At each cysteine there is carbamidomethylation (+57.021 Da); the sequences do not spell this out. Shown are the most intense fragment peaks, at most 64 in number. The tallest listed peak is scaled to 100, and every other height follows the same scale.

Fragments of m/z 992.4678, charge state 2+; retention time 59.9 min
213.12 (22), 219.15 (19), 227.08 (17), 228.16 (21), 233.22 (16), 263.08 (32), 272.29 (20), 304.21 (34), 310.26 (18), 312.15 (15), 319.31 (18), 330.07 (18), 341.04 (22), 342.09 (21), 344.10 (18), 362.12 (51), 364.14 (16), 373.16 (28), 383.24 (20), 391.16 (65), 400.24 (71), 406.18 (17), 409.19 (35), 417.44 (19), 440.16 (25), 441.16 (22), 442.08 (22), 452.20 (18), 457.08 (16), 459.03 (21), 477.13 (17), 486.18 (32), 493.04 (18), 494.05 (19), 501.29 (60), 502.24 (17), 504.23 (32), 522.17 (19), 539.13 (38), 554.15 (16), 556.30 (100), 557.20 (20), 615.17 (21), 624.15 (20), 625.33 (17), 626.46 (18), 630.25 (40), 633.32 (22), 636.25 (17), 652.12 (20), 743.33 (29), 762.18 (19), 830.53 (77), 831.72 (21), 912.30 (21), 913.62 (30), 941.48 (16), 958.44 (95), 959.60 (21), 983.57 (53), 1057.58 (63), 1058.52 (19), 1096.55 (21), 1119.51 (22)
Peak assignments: 312.15: y2 +HR, 459.03: y3 +F, 556.30: y4 +P, 912.30: y8, 1096.55: y10 +LA, 630.25: y11²⁺ +Y, 263.08: b2 +M(+15.99)D, 362.12: b3 +V, 344.10: b3-H2O, 557.20: y4+i
Match: M(+15.99)DVFSEYLAGIADPFHR
Confidence: 99%
Mods: oxidation on M1
Mass error: +0.7 ppm
Bonds covered: 8 of 16
Protein: Intracellular iron chaperone frataxin (fra, Q797E6)
Protein positions: 1-17
Precursor neutral mass: 1982.921 Da

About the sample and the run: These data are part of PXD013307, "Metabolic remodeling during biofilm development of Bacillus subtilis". The sample is from Bacillus subtilis subsp. subtilis NCIB 3610 = ATCC 6051 = DSM 10. The sample: strain: NCIB 3610; material: pellicle biofilm cells; time: 32 h. The peptides come from proteins digested with trypsin. Method used for fragmentation: HCD. MS2 resolution: low (0.5 m/z tolerance).